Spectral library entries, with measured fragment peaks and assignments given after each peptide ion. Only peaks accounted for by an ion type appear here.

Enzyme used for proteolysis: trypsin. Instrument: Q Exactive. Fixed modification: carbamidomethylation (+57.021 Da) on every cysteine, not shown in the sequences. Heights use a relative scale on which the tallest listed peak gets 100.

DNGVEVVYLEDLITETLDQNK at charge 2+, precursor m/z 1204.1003
(229.12,8) internal VE
(230.08,17) b(2)
(261.16,12) y(2)
(269.09,6) b(3)-18
(271.14,10) internal NGV
(286.14,7) internal GVE
(287.10,45) b(3)
(358.17,13) a(4)
(369.14,16) b(4)-17
(371.20,9) y(3)-18
(372.19,12) y(3)-17
(385.21,5) internal GVEV
(386.17,20) b(4)
(389.22,10) y(3)
(400.18,9) internal NGVE
(471.25,5) internal LEDL
(487.22,7) y(4)-17
(497.20,12) b(5)-18
(498.18,29) b(5)-17
(504.24,28) y(4)
(515.21,28) b(5)
(521.23,7) internal YLED
(586.28,7) a(6)
(596.27,10) b(6)-18
(597.25,35) b(6)-17
(614.28,25) b(6)
(617.33,21) y(5)
(696.32,16) b(7)-17
(701.35,7) y(6)-17
(713.35,11) b(7)
(718.37,51) y(6)
(829.40,6) y(7)-18
(847.41,31) y(7)
(859.39,6) b(8)-17
(876.41,8) b(8)
(931.45,7) y(8)-17
(948.46,83) y(8)
(1061.55,35) y(9)
(1174.63,24) y(10)
(1289.66,33) y(11)
(1400.70,11) y(12)-18
(1418.70,56) y(12)
(1513.77,6) y(13)-18
(1531.79,55) y(13)
(1676.83,10) y(14)-18
(1694.85,100) y(14)
(1793.92,41) y(15)
(1892.99,12) y(16)
(2022.03,12) y(17)
How sure: confident, 98%

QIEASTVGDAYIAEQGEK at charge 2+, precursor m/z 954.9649
(147.11,3) y(1)
(201.09,6) internal EA
(214.16,31) a(2)
(224.14,9) b(2)-18
(225.12,17) b(2)-17
(242.15,10) b(2)
(243.13,2) internal IE
(276.16,3) y(2)
(314.17,3) internal IEA
(329.15,3) internal AEQ
(333.18,10) y(3)
(353.18,13) b(3)-18
(354.17,27) b(3)-17
(371.19,11) b(3)
(407.16,3) internal GDAY
(424.22,10) b(4)-18
(425.20,25) b(4)-17
(444.21,12) y(4)-17
(461.24,17) y(4)
(511.25,3) b(5)-18
(512.24,4) b(5)-17
(572.27,5) y(5)-18
(590.28,25) y(5)
(612.30,4) b(6)-18
(661.32,52) y(6)
(711.37,4) b(7)-18
(774.40,26) y(7)
(883.42,6) b(9)-18
(937.46,24) y(8)
(945.96,3) precursor-18^2+
(946.46,10) precursor-17^2+
(1008.50,30) y(9)
(1117.51,4) b(11)-18
(1123.53,13) y(10)
(1180.55,100) y(11)
(1279.62,35) y(12)
(1380.66,25) y(13)
(1431.67,4) b(14)-17
(1449.68,5) y(14)-18
(1467.70,31) y(14)
(1538.74,23) y(15)
(1649.77,5) y(16)-18
(1650.76,3) y(16)-17
(1667.78,14) y(16)
How sure: confident, 99%

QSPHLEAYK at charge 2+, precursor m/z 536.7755
(84.04,9) imm. E-18
(84.08,58) imm. K-17
(86.10,9) imm. L/I
(101.07,11) a(1)
(110.07,17) imm. H
(129.10,57) y(1)-18
(130.09,42) y(1)-17
(136.08,56) imm. Y
(147.11,51) y(1)
(188.10,19) a(2)
(198.09,21) b(2)-18
(199.07,8) b(2)-17
(207.12,10) internal PH-28
(216.10,8) b(2)
(235.12,33) internal PH
(251.15,7) internal HL
(292.17,4) y(2)-18
(310.18,23) y(2)
(314.17,7) internal LEA
(348.20,6) internal PHL
(362.18,3) internal HLE-18
(380.19,4) internal HLE
(381.21,13) y(3)
(432.20,8) b(4)-18
(433.18,28) b(4)-17
(451.23,7) internal HLEA
(477.25,14) internal PHLE
(492.25,7) y(4)-18
(510.26,22) y(4)
(527.77,11) precursor-18^2+
(545.28,4) b(5)-18
(546.27,15) b(5)-17
(548.28,21) internal PHLEA
(623.34,42) y(5)
(674.33,25) b(6)-18
(675.31,46) b(6)-17
(711.35,15) internal PHLEAY
(745.36,21) b(7)-18
(746.35,37) b(7)-17
(760.40,69) y(6)
(857.45,100) y(7)
How sure: confident, 99%

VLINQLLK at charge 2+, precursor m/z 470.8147
(101.07,16) imm. Q
(129.10,42) y(1)-18
(130.09,24) y(1)-17
(147.11,34) y(1)
(185.17,100) a(2)
(213.16,32) b(2)
(260.20,33) y(2)
(355.23,5) internal QLL
(356.19,76) internal INQ
(373.28,24) y(3)
(484.31,11) y(4)-17
(501.34,5) y(4)
(615.38,32) y(5)
(728.47,63) y(6)
(841.54,23) y(7)
How sure: confident, 99%

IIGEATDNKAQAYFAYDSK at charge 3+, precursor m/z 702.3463
(101.07,3) imm. Q
(102.06,3) imm. E
(120.08,18) imm. F
(129.10,45) y(1)-18
(130.09,12) y(1)-17
(136.08,36) imm. Y
(143.12,3) internal IG-28
(147.11,22) y(1)
(159.08,6) internal GE-28
(171.11,5) internal IG
(187.07,18) internal GE
(199.18,100) a(2)
(200.14,2) internal KA
(216.13,5) y(2)-18
(227.18,26) b(2)
(234.15,53) y(2)
(243.14,2) internal NK
(258.11,6) internal GEA
(331.16,5) y(3)-18
(349.17,18) y(3)
(382.17,4) internal AYF
(494.23,3) y(4)-18
(512.24,26) y(4)
(583.27,16) y(5)
(730.34,9) y(6)
(893.41,8) y(7)
(964.43,4) y(8)
(1092.49,6) y(9)
(1163.53,11) y(10)
(1878.84,15) y(17)
How sure: confident, 99%